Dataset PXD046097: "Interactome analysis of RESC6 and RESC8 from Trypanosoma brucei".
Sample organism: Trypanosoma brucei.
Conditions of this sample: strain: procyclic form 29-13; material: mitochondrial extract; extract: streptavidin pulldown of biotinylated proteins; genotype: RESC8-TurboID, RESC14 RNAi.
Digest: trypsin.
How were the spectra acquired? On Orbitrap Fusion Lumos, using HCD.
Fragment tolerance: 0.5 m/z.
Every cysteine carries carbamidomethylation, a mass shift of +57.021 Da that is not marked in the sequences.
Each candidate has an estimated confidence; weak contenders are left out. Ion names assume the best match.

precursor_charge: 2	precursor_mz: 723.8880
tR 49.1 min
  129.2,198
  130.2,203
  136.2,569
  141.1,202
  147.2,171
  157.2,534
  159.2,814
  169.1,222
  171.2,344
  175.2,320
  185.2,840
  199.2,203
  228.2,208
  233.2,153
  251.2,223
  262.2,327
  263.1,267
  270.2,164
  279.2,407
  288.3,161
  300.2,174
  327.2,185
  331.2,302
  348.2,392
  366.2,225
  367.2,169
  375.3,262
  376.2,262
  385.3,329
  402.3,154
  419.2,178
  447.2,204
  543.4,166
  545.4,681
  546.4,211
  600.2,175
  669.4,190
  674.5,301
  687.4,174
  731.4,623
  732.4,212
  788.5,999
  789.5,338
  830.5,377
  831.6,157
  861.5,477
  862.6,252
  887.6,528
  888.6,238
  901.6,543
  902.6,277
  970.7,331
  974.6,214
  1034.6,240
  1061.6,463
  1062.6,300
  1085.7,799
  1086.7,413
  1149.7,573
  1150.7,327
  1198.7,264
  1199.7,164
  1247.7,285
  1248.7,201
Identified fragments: a(2) or y(1)-18 = 157.2 | y(1) = 175.2 | b(2) = 185.2 | y(2) = 262.2 | a(3) = 270.2 | y(3) = 375.3 | a(4) = 385.3 | y(5) = 545.4 | y(5) 13C = 546.4 | y(6) = 674.5 | y(7) = 788.5 | y(7) 13C = 789.5 | y(8) = 887.6 | y(8) 13C = 888.6 | y(9) = 1034.6 | y(10) = 1149.7 | y(10) 13C = 1150.7
Match: IAIDM[Oxidation]VNEGLISR
Conf.: 99%
Competing matches: nothing close
Mods: oxidation on M5 | Monoisotopic mass: 1445.7548 Da | Mass error: +4.6 ppm | Matched intensity: 35% | Protein match: Pyruvate, phosphate dikinase (Tb11.02.4150, Q385E1) | Protein positions: 377-389 | Protein's organism: Trypanosoma brucei | Precursor neutral mass: 1445.761 Da | Stretches of unproven order: I1-A2, G9-L10